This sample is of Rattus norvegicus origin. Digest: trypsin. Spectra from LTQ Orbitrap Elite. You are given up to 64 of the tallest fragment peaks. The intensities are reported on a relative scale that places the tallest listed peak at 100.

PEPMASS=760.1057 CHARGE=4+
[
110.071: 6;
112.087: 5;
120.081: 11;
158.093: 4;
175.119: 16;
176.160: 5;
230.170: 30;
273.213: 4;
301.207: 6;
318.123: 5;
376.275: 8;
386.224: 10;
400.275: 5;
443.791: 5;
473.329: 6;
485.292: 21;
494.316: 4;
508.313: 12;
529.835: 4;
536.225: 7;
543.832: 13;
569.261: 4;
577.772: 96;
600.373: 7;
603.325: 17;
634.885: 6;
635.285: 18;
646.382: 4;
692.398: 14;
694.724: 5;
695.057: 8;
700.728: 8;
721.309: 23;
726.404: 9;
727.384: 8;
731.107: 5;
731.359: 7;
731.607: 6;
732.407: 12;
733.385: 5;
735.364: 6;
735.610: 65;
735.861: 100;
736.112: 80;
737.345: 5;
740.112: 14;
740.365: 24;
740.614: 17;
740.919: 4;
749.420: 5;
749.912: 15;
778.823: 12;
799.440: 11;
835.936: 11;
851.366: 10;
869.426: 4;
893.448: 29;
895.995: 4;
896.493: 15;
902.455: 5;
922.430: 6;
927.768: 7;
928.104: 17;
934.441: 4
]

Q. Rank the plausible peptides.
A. (+229.16)-AVK(+229.16)EEALS(+79.97)DDGDDFRDSLSNC(+57.02)R
Assignment confidence: 99%

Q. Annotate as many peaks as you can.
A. 112.09 = imm(R-NH3); 120.08 = imm(F); 158.09 = y1-NH3; 175.12 = y1; 230.17 = whole tag; 273.21 = a1; 301.21 = b1; 318.12 = y2-NH3; 400.28 = b2; 443.79 = b4(2+); 508.31 = b5(2+); 536.23 = y4; 543.83 = b6(2+); 569.26 = y9-NH3(2+); 577.77 = y9(2+); 600.37 = b7(2+); 634.89 = b8-H3PO4(2+); 635.29 = y10(2+); 692.40 = b9-H3PO4(2+); 721.31 = y12(2+); 735.61 = prec-H3PO4(4+); 735.86 = prec-H3PO4(4+) isotope; 736.11 = prec-H3PO4(4+) 2nd isotope; 749.91 = b10-H3PO4(2+); 778.82 = y13(2+); 835.94 = b12-H3PO4(2+); 851.37 = y7; 893.45 = b13-H3PO4(2+)

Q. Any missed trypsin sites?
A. 2, C-terminal to K3 and R15.

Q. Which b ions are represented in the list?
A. b1, b2, b4, b5, b6 and b7.